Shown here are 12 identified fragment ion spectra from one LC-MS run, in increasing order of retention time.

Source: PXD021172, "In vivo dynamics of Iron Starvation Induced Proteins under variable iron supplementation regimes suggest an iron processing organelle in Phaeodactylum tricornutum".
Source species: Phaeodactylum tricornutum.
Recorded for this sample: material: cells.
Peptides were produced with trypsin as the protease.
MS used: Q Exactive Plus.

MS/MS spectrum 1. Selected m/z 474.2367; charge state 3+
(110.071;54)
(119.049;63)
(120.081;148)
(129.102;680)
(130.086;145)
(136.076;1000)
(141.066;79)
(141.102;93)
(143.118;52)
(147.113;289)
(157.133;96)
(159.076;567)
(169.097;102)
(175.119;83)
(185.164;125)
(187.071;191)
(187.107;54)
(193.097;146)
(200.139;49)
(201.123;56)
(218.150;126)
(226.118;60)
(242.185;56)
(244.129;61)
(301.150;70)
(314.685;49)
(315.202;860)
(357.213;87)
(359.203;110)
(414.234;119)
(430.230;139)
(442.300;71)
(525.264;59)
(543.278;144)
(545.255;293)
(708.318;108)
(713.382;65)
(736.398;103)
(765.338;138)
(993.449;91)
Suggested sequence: DAIKDIGYDDPAK
Certainty: 99%
Modifications: none
Explained intensity: 80%
Residues whose order the peaks leave open: D1-A2, I3-K4
Fragment ions:
| m/z | ion |
|---|---|
| 129.102 | y1-H2O+ |
| 130.086 | y1-NH3+ |
| 136.076 | imm Y |
| 141.102 | PA-CO internal |
| 147.113 | y1+ |
| 159.076 | a2+ |
| 169.097 | PA internal |
| 187.071 | b2+ |
| 200.139 | y2-H2O+ |
| 201.123 | y2-NH3+ |
| 218.150 | y2+ |
| 242.185 | IK internal |
| 244.129 | KD internal |
| 315.202 | y3+ |
| 357.213 | IKD internal |
| 414.234 | KDIG internal |
| 430.230 | y4+ |
| 525.264 | b5-H2O+ |
| 543.278 | b5+ |
| 545.255 | y5+ |
| 708.318 | y6+ |
| 713.382 | b7+ |
| 765.338 | y7+ |
| 993.449 | y9+ |

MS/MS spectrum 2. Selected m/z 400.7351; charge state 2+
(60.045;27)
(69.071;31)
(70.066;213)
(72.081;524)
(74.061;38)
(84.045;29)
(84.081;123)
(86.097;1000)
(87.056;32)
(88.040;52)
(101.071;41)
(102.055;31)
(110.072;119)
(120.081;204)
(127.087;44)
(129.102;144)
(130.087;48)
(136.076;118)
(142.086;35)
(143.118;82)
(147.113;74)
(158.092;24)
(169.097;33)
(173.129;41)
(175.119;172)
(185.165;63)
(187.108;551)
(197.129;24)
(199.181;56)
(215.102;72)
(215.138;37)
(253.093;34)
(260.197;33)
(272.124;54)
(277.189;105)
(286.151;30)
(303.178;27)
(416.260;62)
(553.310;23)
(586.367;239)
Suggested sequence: DVGLLQR
Certainty: 99%
Modifications: none
Explained intensity: 61%
Residues whose order the peaks leave open: D1-V2
Fragment ions:
| m/z | ion |
|---|---|
| 72.081 | imm V |
| 84.045 | imm Q-NH3 |
| 86.097 | imm L/I |
| 88.040 | a1+ |
| 101.071 | imm Q |
| 158.092 | y1-NH3+ |
| 175.119 | y1+ |
| 187.108 | a2+ |
| 215.102 | b2+ |
| 272.124 | b3+ |
| 286.151 | y2-NH3+ |
| 303.178 | y2+ |
| 416.260 | y3+ |
| 586.367 | y5+ |

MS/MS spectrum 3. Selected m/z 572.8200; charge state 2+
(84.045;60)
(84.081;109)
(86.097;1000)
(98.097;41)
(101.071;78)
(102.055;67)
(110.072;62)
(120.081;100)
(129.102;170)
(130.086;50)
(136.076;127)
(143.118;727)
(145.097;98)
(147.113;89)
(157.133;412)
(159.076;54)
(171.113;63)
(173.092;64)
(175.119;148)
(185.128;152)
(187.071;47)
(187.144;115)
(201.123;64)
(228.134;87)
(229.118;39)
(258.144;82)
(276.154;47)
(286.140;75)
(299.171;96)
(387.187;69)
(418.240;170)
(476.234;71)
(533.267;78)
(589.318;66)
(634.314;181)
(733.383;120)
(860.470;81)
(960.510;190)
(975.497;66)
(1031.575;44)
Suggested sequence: AIGGLVTDGSVR
Certainty: 99%
Modifications: none
Explained intensity: 64%
Residues whose order the peaks leave open: A1-I2, G9-V11
Fragment ions:
| m/z | ion |
|---|---|
| 86.097 | imm L/I |
| 143.118 | IG-CO internal |
| 157.133 | a2+ |
| 171.113 | IG internal |
| 175.119 | y1+ |
| 185.128 | b2+ |
| 201.123 | VT internal |
| 228.134 | IGG internal |
| 299.171 | b4+ |
| 418.240 | y4+ |
| 533.267 | y5+ |
| 634.314 | y6+ |
| 733.383 | y7+ |
| 960.510 | y10+ |

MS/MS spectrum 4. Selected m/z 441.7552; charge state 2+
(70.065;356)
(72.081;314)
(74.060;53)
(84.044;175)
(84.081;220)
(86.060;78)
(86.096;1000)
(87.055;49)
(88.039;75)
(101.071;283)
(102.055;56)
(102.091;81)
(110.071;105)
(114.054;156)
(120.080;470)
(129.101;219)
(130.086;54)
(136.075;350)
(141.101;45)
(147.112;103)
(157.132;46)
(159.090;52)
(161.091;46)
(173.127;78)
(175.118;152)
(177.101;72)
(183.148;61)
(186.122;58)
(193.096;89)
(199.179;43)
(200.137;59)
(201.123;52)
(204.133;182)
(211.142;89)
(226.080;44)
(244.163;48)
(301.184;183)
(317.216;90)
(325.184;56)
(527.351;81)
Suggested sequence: [Acetyl]-AQNPLIGK
Certainty: 99%
Modifications: acetylation on the N-terminus
Explained intensity: 54%
Residues whose order the peaks leave open: Q2-N3, P4-L5
Fragment ions:
| m/z | ion |
|---|---|
| 70.065 | imm P |
| 84.044 | imm Q-NH3 |
| 84.081 | imm K-NH3 |
| 86.060 | a1+ |
| 86.096 | imm L/I |
| 87.055 | imm N |
| 101.071 | imm Q |
| 114.054 | b1+ |
| 129.101 | y1-H2O+ |
| 130.086 | y1-NH3+ |
| 147.112 | y1+ |
| 186.122 | y2-H2O+ |
| 204.133 | y2+ |
| 317.216 | y3+ |
| 325.184 | NPL internal |
| 527.351 | y5+ |

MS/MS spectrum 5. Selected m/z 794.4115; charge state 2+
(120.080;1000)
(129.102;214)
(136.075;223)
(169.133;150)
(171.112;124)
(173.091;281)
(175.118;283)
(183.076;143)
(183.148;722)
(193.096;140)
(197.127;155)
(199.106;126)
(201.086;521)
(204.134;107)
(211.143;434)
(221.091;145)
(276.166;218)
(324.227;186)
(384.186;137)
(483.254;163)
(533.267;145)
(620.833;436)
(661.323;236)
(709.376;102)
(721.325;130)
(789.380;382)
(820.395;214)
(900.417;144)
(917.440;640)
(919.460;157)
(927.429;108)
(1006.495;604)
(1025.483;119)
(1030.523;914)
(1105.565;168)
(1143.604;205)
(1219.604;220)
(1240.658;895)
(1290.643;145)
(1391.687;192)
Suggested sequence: EAFPILQQQQETR
Certainty: 99%
Modifications: none
Explained intensity: 67%
Residues whose order the peaks leave open: E1-A2, Q10-E11
Fragment ions:
| m/z | ion |
|---|---|
| 120.080 | imm F |
| 173.091 | a2+ |
| 175.118 | y1+ |
| 183.076 | b2-H2O+ |
| 183.148 | PI-CO internal |
| 201.086 | b2+ |
| 211.143 | PI internal |
| 276.166 | y2+ |
| 324.227 | PIL internal |
| 533.267 | y4+ |
| 620.833 | y10++ |
| 661.323 | y5+ |
| 789.380 | y6+ |
| 900.417 | y7-NH3+ |
| 917.440 | y7+ |
| 1030.523 | y8+ |
| 1143.604 | y9+ |
| 1240.658 | y10+ |

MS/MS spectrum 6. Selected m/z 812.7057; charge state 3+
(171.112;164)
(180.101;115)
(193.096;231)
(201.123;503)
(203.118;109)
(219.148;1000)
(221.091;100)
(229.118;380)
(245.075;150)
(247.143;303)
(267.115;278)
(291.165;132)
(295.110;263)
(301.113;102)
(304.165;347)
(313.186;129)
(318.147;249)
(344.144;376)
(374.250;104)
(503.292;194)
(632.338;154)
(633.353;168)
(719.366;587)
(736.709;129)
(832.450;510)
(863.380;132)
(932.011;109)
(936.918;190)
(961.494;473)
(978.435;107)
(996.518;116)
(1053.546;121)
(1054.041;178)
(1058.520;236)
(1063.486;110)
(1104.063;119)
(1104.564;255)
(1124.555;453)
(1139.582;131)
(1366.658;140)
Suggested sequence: FVGLM[Oxidation]FDEDNQYELSEERAK
Certainty: 99%
Modifications: oxidation on M5
Explained intensity: 64%
Residues whose order the peaks leave open: F1-V2, L4-M5, D7-D9, N10-Q11, R18-K20
Fragment ions:
| m/z | ion |
|---|---|
| 171.112 | GL internal |
| 201.123 | y2-NH3+ |
| 219.148 | a2+ |
| 245.075 | DE internal |
| 247.143 | b2+ |
| 267.115 | M[Oxidation]F-CO internal |
| 295.110 | M[Oxidation]F internal |
| 304.165 | b3+ |
| 318.147 | GLM[Oxidation] internal |
| 374.250 | y3+ |
| 503.292 | y4+ |
| 632.338 | y5+ |
| 719.366 | y6+ |
| 832.450 | y7+ |
| 863.380 | y14++ |
| 936.918 | y15++ |
| 961.494 | y8+ |
| 1124.555 | y9+ |
| 1366.658 | y11+ |

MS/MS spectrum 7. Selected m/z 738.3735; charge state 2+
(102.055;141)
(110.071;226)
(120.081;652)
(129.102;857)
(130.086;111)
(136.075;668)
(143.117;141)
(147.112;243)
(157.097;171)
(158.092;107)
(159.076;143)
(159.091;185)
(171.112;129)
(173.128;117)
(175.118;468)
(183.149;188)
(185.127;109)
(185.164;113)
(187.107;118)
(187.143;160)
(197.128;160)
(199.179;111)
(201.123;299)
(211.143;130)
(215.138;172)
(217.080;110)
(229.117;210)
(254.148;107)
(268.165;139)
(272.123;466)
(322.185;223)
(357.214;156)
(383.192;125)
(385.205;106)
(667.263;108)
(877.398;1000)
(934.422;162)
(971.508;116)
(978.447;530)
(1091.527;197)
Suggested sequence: GVDLLTPLATC[Carbamidomethyl]C[Carbamidomethyl]R
Certainty: 99%
Modifications: carbamidomethylation on C11 and carbamidomethylation on C12
Explained intensity: 58%
Residues whose order the peaks leave open: G1-V2, P7-L8, A9-C12
Fragment ions:
| m/z | ion |
|---|---|
| 129.102 | a2+ |
| 157.097 | b2+ |
| 158.092 | y1-NH3+ |
| 175.118 | y1+ |
| 183.149 | PL-CO internal |
| 185.127 | LA internal |
| 187.143 | LT-CO internal |
| 197.128 | LT-H2O internal |
| 201.123 | DL-CO internal |
| 211.143 | PL internal |
| 215.138 | LT internal |
| 229.117 | DL internal |
| 272.123 | b3+ |
| 357.214 | a4+ |
| 385.205 | b4+ |
| 667.263 | y5+ |
| 877.398 | y7+ |
| 978.447 | y8+ |
| 1091.527 | y9+ |

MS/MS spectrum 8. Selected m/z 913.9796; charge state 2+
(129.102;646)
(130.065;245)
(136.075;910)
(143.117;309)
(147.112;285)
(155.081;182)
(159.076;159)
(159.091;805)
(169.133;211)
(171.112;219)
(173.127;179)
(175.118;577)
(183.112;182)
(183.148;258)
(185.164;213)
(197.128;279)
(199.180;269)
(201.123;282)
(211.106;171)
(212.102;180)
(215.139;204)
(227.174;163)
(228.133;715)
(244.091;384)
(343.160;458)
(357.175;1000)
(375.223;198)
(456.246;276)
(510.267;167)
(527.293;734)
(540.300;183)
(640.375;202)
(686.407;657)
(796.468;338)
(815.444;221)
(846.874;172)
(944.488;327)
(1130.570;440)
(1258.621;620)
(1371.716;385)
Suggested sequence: INEVLGAWEEPTLLDK
Certainty: 99%
Modifications: none
Explained intensity: 64%
Residues whose order the peaks leave open: I1-N2, G6-A7, P11-L13, L14-D15
Fragment ions:
| m/z | ion |
|---|---|
| 129.102 | y1-H2O+ |
| 143.117 | LG-CO internal |
| 147.112 | y1+ |
| 159.091 | imm W |
| 171.112 | LG internal |
| 197.128 | TL-H2O internal |
| 199.180 | LL-CO internal |
| 211.106 | b2-NH3+ |
| 215.139 | TL internal |
| 227.174 | LL internal |
| 228.133 | b2+ |
| 244.091 | NE internal |
| 343.160 | NEV internal |
| 357.175 | b3+ |
| 375.223 | y3+ |
| 456.246 | b4+ |
| 540.300 | PTLLD internal |
| 686.407 | y6+ |
| 815.444 | y7+ |
| 944.488 | y8+ |
| 1130.570 | y9+ |
| 1258.621 | y11+ |
| 1371.716 | y12+ |

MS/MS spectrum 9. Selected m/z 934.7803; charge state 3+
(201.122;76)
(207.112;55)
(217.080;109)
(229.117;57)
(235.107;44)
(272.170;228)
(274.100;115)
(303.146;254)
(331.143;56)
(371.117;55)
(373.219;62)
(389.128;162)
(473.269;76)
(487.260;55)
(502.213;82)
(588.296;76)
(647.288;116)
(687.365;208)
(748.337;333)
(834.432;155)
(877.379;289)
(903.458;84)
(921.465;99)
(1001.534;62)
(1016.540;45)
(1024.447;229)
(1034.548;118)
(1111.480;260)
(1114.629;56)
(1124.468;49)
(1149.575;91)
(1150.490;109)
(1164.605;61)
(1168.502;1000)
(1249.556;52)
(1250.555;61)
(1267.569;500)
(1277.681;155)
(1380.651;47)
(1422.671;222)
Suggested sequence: GSSKIDVFSIDTGDIVGSFETC[Carbamidomethyl]NTPR
Certainty: 99%
Modifications: carbamidomethylation on C22
Explained intensity: 86%
Residues whose order the peaks leave open: G1-I5, T12-D14, P25-R26
Fragment ions:
| m/z | ion |
|---|---|
| 201.122 | SI internal |
| 207.112 | FS-CO internal |
| 217.080 | DT internal |
| 229.117 | ID internal |
| 235.107 | FS internal |
| 272.170 | y2+ |
| 274.100 | DTG internal |
| 373.219 | y3+ |
| 389.128 | DTGD internal |
| 473.269 | b5+ |
| 487.260 | y4+ |
| 588.296 | b6+ |
| 647.288 | y5+ |
| 687.365 | b7+ |
| 748.337 | y6+ |
| 834.432 | b8+ |
| 877.379 | y7+ |
| 903.458 | b9-H2O+ |
| 921.465 | b9+ |
| 1016.540 | b10-H2O+ |
| 1024.447 | y8+ |
| 1034.548 | b10+ |
| 1111.480 | y9+ |
| 1149.575 | b11+ |
| 1150.490 | y10-H2O+ |
| 1168.502 | y10+ |
| 1249.556 | y11-H2O+ |
| 1250.555 | y11-H2O+ isotope |
| 1267.569 | y11+ |
| 1380.651 | y12+ |
| 1422.671 | b14+ |

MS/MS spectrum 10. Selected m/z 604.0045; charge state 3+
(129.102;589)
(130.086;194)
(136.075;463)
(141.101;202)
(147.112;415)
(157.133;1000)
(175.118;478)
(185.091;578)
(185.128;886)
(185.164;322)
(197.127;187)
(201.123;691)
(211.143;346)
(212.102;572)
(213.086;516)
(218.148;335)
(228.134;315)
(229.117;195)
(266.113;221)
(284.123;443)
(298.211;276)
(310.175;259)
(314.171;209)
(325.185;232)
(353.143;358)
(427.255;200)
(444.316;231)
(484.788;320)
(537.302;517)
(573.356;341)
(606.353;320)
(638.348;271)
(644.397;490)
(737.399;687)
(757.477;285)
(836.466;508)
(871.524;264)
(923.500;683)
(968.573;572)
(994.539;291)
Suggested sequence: ALLADDATAPNLAELLAK
Certainty: 99%
Modifications: none
Explained intensity: 55%
Residues whose order the peaks leave open: A1-L2, A4-D6, A7-A9
Fragment ions:
| m/z | ion |
|---|---|
| 129.102 | y1-H2O+ |
| 130.086 | y1-NH3+ |
| 147.112 | y1+ |
| 157.133 | a2+ |
| 185.128 | b2+ |
| 201.123 | y2-NH3+ |
| 212.102 | PN internal |
| 218.148 | y2+ |
| 228.134 | NL internal |
| 298.211 | b3+ |
| 314.171 | LAE internal |
| 325.185 | PNL internal |
| 427.255 | y8-H2O++ |
| 444.316 | y4+ |
| 484.788 | y9++ |
| 573.356 | y5+ |
| 606.353 | y12++ |
| 638.348 | PNLAEL internal |
| 644.397 | y6+ |
| 757.477 | y7+ |
| 871.524 | y8+ |
| 968.573 | y9+ |

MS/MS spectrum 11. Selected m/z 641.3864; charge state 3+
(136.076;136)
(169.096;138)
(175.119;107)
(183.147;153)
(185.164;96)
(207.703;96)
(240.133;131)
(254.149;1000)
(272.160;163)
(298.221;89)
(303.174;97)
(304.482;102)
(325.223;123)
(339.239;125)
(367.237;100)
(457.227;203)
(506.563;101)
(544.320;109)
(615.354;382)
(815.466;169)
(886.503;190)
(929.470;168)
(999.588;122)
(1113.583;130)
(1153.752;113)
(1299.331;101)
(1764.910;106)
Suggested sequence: GTLVPLGVSVLASLALQQR
Certainty: 90%
Modifications: none
Explained intensity: 51%
Residues whose order the peaks leave open: G1-L3, V4-V10, S13-L14, L16-Q17
Fragment ions:
| m/z | ion |
|---|---|
| 175.119 | y1+ |
| 254.149 | b3-H2O+ |
| 272.160 | b3+ |
| 303.174 | y2+ |
| 544.320 | y4+ |
| 615.354 | y5+ |
| 815.466 | y7+ |
| 886.503 | y8+ |
| 999.588 | y9+ |

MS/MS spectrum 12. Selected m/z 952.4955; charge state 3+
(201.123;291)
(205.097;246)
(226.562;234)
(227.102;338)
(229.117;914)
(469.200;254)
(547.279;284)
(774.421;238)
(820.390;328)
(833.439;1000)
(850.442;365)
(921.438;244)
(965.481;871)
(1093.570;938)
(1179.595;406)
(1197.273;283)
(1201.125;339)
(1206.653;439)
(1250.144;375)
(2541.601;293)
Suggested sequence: LDEPPNLTAEEVVEILKDAFLSAGER
Certainty: 90%
Modifications: none
Explained intensity: 69%
Residues whose order the peaks leave open: L1-D2, P5-V12, V13-I15, A19-R26
Fragment ions:
| m/z | ion |
|---|---|
| 201.123 | a2+ |
| 227.102 | EP internal |
| 229.117 | b2+ |
| 547.279 | y10++ |
| 774.421 | y14++ |
| 833.439 | y23+++ |
| 850.442 | y8+ |
| 965.481 | y9+ |
| 1093.570 | y10+ |
| 1201.125 | y22++ |
| 1206.653 | y11+ |